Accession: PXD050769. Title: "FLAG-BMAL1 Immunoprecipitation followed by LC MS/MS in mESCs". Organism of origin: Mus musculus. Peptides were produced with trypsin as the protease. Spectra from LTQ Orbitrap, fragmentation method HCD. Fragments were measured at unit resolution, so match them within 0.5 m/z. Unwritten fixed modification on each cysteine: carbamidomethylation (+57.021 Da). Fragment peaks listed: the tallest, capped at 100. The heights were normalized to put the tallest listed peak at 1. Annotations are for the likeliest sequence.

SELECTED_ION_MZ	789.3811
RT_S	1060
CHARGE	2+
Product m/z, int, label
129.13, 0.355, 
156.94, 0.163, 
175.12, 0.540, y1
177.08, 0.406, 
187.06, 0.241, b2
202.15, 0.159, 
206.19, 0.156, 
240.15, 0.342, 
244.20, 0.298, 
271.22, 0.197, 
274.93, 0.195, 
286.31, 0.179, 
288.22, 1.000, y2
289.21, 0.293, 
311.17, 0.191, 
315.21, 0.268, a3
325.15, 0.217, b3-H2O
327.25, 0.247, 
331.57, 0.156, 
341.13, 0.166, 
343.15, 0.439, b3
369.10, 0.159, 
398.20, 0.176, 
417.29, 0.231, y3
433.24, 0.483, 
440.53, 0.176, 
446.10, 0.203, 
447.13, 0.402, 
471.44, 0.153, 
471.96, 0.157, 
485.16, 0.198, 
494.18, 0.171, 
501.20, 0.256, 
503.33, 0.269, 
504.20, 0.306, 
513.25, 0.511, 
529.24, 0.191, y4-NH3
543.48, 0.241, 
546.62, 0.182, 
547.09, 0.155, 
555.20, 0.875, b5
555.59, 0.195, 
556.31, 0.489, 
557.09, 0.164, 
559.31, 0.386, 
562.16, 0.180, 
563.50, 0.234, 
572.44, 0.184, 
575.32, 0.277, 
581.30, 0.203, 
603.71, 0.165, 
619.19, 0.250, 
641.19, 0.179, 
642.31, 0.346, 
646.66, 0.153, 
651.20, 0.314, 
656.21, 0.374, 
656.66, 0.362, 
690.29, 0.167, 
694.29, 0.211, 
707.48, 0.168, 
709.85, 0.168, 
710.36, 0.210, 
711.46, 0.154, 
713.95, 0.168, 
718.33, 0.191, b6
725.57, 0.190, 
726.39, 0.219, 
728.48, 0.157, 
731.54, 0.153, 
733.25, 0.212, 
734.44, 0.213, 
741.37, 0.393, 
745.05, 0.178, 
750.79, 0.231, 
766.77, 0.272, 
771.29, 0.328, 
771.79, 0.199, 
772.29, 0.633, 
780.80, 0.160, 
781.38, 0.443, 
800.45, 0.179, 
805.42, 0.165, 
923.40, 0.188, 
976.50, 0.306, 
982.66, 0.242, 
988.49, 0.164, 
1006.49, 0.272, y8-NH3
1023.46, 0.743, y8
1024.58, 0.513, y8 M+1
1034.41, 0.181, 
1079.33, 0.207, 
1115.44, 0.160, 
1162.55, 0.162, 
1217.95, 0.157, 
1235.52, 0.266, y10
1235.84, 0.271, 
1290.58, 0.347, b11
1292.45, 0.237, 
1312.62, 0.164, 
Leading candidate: GERPDYKGEEELR [99%]
Intensity explained: 24% | Bonds covered: 7 of 12 | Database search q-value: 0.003 | Organism: Mus musculus